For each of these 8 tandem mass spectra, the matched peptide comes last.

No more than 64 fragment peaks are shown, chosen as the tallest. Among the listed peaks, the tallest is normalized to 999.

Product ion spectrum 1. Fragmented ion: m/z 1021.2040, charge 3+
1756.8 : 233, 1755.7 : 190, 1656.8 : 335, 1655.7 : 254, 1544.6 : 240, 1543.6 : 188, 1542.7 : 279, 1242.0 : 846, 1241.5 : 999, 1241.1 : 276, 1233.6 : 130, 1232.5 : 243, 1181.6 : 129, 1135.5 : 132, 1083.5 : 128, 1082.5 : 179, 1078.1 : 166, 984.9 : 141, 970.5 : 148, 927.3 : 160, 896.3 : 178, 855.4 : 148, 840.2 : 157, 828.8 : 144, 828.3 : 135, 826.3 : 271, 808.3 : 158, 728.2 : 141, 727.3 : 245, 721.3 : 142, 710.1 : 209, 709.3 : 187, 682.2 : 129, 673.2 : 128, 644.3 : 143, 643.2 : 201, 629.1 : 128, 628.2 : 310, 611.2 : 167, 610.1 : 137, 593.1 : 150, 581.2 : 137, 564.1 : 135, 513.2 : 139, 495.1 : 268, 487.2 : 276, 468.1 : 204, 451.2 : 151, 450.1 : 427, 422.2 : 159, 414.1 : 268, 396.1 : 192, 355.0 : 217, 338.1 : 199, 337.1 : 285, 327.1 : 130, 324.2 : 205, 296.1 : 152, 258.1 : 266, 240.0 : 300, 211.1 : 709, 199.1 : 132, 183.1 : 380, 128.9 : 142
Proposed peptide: EQPLIPDNSVDVVISNC[+57.0215]VLNLVRPQDK
Chance of being right: 99%
Molecular formula: C132H221N37O44S
Monoisotopic mass: 3060.5914 Da
Error: -0.4 ppm
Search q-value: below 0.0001
Measured neutral mass: 3060.590 Da
Order taken from the database: E1-Q2, P6-D7, S9-V10, S15-C17, L19-N20, L21-V22, P24-K27
Peak assignments: y1-H2O = 128.9 | b2-H2O = 240.0 | b2 = 258.1 | a3 = 327.1 | b3-H2O = 337.1 | b3 = 355.0 | b4-H2O = 450.1 | b4-H2O 13C = 451.2 | b4 = 468.1 | y4 = 487.2 | b5-NH3 = 564.1 | b5 = 581.2 | y5 = 643.2 | y14 2+ = 828.8 | y7 = 855.4 | y16 2+ = 927.3 | y17 2+ = 984.9 | y19 2+ = 1078.1 | y9 = 1082.5 | y9 13C = 1083.5 | y20 2+ = 1135.5 | y10 = 1181.6 | y22 2+ = 1241.5 | y13 = 1542.7 | y13 13C = 1543.6 | y14 = 1655.7

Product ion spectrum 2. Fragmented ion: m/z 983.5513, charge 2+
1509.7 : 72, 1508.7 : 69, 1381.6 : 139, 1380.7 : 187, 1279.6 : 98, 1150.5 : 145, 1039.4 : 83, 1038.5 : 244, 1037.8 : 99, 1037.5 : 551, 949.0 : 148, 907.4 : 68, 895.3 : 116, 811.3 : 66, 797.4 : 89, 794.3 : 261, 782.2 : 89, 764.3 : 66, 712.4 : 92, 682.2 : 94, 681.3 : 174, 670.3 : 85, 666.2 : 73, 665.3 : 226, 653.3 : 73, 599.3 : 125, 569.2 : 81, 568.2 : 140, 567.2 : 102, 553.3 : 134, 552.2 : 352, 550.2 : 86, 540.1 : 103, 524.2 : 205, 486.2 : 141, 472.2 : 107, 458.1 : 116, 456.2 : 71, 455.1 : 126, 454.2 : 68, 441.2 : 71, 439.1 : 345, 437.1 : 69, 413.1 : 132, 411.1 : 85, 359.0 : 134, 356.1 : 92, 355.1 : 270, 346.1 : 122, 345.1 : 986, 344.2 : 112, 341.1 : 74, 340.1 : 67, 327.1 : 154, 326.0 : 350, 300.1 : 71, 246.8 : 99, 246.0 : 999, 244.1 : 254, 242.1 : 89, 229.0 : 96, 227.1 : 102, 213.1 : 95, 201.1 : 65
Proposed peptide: MNVIQTEIPEVLLIEPK
Chance of being right: 99%
Molecular formula: C89H152N20O27S
Monoisotopic mass: 1965.0857 Da
Error: +1.2 ppm
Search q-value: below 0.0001
Measured neutral mass: 1965.088 Da
Order taken from the database: M1-N2, P9-V11, I14-E15, P16-K17
Peak assignments: y2-NH3 = 227.1 | b2-NH3 = 229.0 | y2 = 244.1 | b2 = 246.0 | b3 = 345.1 | y3-H2O = 355.1 | b4-NH3 = 441.2 | b4 = 458.1 | y4 = 486.2 | b5-H2O = 568.2 | y5 = 599.3 | b6-NH3 = 670.3 | y6 = 712.4 | y7-NH3 = 794.3 | y9 = 1037.5 | y10 = 1150.5 | y11 = 1279.6 | y12 = 1380.7 | y12 13C = 1381.6 | y13 = 1508.7 | y13 13C = 1509.7

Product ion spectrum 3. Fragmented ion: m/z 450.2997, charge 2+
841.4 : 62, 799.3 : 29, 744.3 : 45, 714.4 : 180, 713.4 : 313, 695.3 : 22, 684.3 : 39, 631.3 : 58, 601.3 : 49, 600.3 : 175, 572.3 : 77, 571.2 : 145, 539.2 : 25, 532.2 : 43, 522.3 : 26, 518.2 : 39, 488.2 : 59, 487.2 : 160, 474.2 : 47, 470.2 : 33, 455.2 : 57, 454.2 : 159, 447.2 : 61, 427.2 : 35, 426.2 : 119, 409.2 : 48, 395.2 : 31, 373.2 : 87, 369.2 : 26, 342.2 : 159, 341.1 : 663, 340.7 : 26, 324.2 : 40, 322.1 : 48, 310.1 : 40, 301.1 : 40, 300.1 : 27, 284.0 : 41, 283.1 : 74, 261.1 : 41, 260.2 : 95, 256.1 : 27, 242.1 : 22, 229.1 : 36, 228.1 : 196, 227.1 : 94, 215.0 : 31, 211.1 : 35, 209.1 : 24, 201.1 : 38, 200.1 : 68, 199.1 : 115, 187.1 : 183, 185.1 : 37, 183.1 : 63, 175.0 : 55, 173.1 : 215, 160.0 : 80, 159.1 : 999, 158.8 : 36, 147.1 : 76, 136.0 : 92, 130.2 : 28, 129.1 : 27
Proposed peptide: SVLINLLK
Chance of being right: 99%
Molecular formula: C42H78N10O11
Monoisotopic mass: 898.5852 Da
Error: -0.3 ppm
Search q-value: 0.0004
Measured neutral mass: 898.585 Da
Order taken from the database: S1-V2
Peak assignments: y1 = 147.1 | a2 = 159.1 | b2 = 187.1 | y2-H2O = 242.1 | y2 = 260.2 | b3 = 300.1 | y3 = 373.2 | b4-H2O = 395.2 | y4 = 487.2 | y4 13C = 488.2 | y5 = 600.3 | y5 13C = 601.3 | y6 = 713.4 | y6 13C = 714.4

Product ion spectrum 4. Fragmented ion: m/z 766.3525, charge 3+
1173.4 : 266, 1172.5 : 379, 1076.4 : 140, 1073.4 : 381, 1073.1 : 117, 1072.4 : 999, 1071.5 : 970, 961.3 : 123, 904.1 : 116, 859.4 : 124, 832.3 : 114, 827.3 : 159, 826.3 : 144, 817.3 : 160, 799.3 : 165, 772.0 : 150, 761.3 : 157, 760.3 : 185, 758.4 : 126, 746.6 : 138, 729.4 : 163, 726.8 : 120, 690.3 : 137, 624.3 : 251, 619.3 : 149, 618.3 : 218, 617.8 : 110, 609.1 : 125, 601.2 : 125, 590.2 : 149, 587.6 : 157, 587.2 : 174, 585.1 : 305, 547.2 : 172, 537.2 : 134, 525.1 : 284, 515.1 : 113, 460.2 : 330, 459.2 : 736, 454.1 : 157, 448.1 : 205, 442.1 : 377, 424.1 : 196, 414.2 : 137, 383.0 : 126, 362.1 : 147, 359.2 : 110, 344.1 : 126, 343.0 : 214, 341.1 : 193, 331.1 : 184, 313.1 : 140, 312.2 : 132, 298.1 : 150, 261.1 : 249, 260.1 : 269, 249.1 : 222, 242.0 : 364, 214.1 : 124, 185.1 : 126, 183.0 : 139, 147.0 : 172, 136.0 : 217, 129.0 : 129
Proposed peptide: IYPISSEAMTQDENQMPTNK
Chance of being right: 90%
Molecular formula: C96H153N25O36S2
Monoisotopic mass: 2296.0351 Da
Error: +0.2 ppm
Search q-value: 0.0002
Measured neutral mass: 2296.036 Da
Order taken from the database: I1-T10, N14-Q15, T18-N19
Peak assignments: y1-H2O = 129.0 | imm. Y = 136.0 | y1 = 147.0 | a2 = 249.1 | y3 = 362.1 | y4-NH3 = 442.1 | y4 = 459.2 | b10 2+ = 547.2 | y5 = 590.2 | y7 = 832.3 | y8 = 961.3 | y9 = 1076.4

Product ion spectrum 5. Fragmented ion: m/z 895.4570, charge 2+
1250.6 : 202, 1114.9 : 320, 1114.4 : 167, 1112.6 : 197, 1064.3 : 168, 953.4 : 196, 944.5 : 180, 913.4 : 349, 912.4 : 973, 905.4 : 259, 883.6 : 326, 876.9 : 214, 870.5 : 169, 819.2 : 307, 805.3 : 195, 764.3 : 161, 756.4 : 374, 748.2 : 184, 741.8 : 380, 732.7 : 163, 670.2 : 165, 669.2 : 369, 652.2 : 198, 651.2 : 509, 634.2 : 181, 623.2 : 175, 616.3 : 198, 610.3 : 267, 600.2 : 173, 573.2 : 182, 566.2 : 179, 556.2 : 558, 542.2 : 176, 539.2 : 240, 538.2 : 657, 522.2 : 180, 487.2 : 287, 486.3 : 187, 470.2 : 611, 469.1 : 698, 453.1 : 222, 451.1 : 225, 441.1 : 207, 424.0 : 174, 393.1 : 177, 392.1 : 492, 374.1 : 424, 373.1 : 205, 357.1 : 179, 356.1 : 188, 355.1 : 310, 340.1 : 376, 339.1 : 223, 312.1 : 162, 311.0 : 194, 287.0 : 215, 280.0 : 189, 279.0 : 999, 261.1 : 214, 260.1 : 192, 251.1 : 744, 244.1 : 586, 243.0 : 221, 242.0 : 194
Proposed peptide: DYLMQNIPLEESIPK
Chance of being right: 99%
Molecular formula: C80H128N18O26S
Monoisotopic mass: 1788.8968 Da
Error: +1.5 ppm
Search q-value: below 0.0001
Measured neutral mass: 1788.899 Da
Order taken from the database: D1-Y2, M4-Q5, N6-I7, P8-E10, E11-I13, P14-K15
Peak assignments: y2 = 244.1 | a2 = 251.1 | b2 = 279.0 | y3-H2O = 339.1 | y3-NH3 = 340.1 | b3-H2O = 374.1 | b3 = 392.1 | b3 13C = 393.1 | y5-NH3 = 556.2 | y5 = 573.2 | a5 = 623.2 | b5-NH3 = 634.2 | b5 = 651.2 | b5 13C = 652.2 | b6-NH3 = 748.2 | y13 2+ = 756.4 | y8 = 912.4 | y8 13C = 913.4 | y11-NH3 = 1250.6

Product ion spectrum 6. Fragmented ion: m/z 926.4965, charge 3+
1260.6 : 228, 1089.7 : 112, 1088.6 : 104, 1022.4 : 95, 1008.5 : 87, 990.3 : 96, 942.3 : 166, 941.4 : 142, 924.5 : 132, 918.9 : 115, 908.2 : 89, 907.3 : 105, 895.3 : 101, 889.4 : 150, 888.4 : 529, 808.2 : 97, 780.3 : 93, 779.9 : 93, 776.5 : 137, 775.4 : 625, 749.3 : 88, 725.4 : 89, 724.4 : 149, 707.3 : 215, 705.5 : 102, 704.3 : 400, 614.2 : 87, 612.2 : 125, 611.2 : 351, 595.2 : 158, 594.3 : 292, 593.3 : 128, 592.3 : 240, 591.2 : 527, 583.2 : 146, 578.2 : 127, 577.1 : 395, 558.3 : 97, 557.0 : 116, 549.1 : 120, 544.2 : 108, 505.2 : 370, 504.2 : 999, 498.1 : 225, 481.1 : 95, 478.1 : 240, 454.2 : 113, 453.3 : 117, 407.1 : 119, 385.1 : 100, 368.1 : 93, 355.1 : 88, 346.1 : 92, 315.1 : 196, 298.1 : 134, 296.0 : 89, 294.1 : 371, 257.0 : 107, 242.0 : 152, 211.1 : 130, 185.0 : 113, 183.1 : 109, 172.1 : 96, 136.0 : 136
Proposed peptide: IANAQLIGC[+57.0215]PGC[+57.0215]YVTASLLALSPLFK
Chance of being right: 99%
Molecular formula: C126H205N31O35S2
Monoisotopic mass: 2776.4656 Da
Error: +0.8 ppm
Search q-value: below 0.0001
Measured neutral mass: 2776.468 Da
Order taken from the database: I1-A2, N3-Q5, G8-C9, P10-V14, T15-A16, S17-L18, F25-K26
Peak assignments: imm. Y = 136.0 | b2 = 185.0 | y2 = 294.1 | y5 2+ = 296.0 | y3 = 407.1 | b5 = 498.1 | y4 = 504.2 | y4 13C = 505.2 | a6 = 583.2 | y5 = 591.2 | y5 13C = 592.3 | b6 = 611.2 | b6 13C = 612.2 | y6 = 704.3 | y6 13C = 705.5 | b7-NH3 = 707.3 | b7 = 724.4 | b7 13C = 725.4 | y7 = 775.4 | y7 13C = 776.5 | y8 = 888.4 | y8 13C = 889.4 | y17 2+ = 918.9 | b9 = 941.4 | y10 = 1088.6 | y12 = 1260.6

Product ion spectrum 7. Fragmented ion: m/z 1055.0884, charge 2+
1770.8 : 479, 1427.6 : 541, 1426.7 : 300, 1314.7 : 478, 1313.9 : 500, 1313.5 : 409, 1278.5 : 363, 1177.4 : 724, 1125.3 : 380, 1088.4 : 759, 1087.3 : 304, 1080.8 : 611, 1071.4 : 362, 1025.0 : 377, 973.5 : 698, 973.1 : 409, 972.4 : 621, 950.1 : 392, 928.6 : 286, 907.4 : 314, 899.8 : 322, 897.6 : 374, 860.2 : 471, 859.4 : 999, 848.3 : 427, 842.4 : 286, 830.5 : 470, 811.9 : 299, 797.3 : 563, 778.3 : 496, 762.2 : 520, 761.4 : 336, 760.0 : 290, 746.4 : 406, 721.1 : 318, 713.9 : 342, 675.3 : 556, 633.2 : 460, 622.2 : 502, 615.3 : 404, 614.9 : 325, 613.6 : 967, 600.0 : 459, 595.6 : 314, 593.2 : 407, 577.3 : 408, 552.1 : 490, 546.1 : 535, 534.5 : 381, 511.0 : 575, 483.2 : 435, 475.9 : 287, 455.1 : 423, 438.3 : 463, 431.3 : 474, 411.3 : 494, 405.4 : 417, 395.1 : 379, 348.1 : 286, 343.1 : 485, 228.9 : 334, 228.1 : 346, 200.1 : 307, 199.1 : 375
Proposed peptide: QVLDNLLNQVLLLSDAGQR
Chance of being right: 99%
Molecular formula: C91H157N27O30
Monoisotopic mass: 2108.1590 Da
Error: +1.6 ppm
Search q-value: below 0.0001
Measured neutral mass: 2108.162 Da
Order taken from the database: Q1-V2, L3-L6, N8-Q9, A16-R19
Peak assignments: b2 = 228.1 | y4 = 431.3 | y5 = 546.1 | b5-H2O = 552.1 | y6 = 633.2 | y13 2+ = 713.9 | y7 = 746.4 | b7-H2O = 778.3 | y8-NH3 = 842.4 | y8 = 859.4 | y8 13C = 860.2 | y9 = 972.4 | y10 = 1071.4 | y12 = 1313.9 | y13 = 1426.7

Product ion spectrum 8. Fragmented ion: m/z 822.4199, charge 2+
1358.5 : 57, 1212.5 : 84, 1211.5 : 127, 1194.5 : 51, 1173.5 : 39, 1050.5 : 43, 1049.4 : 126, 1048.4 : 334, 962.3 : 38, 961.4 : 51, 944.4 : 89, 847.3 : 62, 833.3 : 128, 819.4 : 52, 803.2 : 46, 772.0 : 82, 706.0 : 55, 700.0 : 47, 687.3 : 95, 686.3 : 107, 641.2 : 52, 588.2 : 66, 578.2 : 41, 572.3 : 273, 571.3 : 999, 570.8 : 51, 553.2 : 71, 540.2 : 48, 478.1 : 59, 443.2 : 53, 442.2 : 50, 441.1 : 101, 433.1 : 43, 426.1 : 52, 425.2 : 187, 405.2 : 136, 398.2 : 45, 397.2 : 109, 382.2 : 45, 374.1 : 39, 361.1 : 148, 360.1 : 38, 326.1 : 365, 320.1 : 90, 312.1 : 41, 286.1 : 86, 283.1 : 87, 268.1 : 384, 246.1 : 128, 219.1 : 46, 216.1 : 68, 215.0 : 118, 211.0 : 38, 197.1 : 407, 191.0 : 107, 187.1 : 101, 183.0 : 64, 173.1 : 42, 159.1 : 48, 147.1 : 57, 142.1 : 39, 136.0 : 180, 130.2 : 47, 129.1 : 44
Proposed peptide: LTAFYSQFDPLDVK
Chance of being right: 99%
Molecular formula: C78H114N16O23
Monoisotopic mass: 1642.8243 Da
Error: +0.6 ppm
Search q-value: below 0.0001
Measured neutral mass: 1642.825 Da
Order taken from the database: L1-T2, P10-L11
Peak assignments: imm. Y = 136.0 | y1 = 147.1 | a2 = 187.1 | b2-H2O = 197.1 | b2 = 215.0 | y2 = 246.1 | b3-H2O = 268.1 | b3 = 286.1 | y3 = 361.1 | a4 = 405.2 | b4 = 433.1 | y5-H2O = 553.2 | y5 = 571.3 | y5 13C = 572.3 | b5-H2O = 578.2 | y6 = 686.3 | y7 = 833.3 | y8-NH3 = 944.4 | y8 = 961.4 | y8 13C = 962.3 | y9 = 1048.4 | y9 13C = 1049.4 | y10-NH3 = 1194.5 | y10 = 1211.5 | y10 13C = 1212.5 | y11 = 1358.5

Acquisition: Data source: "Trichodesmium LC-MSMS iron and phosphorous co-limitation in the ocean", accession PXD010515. Material from Trichodesmium erythraeum IMS101 was analysed. The peptides result from digestion with trypsin. The spectra were recorded on Orbitrap Fusion. Fragment masses are of low resolution, good to about 0.5 m/z.